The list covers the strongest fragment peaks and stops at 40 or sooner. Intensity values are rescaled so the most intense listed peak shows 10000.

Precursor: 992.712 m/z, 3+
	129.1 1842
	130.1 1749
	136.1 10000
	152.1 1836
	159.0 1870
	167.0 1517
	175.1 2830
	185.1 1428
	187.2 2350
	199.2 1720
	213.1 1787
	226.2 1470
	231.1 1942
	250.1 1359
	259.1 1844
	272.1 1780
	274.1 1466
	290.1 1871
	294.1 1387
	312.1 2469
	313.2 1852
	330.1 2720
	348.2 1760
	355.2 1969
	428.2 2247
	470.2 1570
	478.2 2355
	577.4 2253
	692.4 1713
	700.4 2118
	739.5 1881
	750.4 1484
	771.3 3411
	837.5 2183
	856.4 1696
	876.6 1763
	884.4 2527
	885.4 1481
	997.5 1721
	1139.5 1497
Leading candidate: none found

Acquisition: In terms of species, the sample is from Mus musculus. The peptides were measured on Orbitrap Fusion Lumos. The fragment scans are low resolution (about ±0.5 m/z).